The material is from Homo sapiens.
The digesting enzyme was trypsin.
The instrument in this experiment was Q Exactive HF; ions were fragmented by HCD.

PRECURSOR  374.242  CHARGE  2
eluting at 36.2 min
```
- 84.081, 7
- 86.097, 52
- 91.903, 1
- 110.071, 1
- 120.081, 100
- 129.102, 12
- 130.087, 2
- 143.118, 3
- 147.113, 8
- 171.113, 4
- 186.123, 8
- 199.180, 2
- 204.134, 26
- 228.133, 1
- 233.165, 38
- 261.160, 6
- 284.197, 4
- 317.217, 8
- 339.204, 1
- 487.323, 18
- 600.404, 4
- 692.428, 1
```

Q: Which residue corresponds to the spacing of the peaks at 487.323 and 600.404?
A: gap=113.081; residue=leucine or isoleucine (L/I); residue mass=113.084

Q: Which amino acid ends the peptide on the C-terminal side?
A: That is lysine (K).

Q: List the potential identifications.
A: FLIGLGK, 0.99

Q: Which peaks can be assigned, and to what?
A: immonium F at 120.081, immonium L/I at 86.097, a2 at 233.165, y2 at 204.134, y5 at 487.323, y1-H2O at 129.102, y1 at 147.113, y2-H2O at 186.123, y3 at 317.217, immonium K-NH3 at 84.081, b2 at 261.160, y6 at 600.404, internal IG at 171.113, internal LIG at 284.197, internal IG-CO at 143.118, y1-NH3 at 130.087, internal GLG at 228.133

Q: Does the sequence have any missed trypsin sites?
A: No site was missed.

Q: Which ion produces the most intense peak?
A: Peak at m/z 120.081, assigned immonium F: the immonium ion of phenylalanine.

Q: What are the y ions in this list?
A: y1, y2, y3, y5 and y6.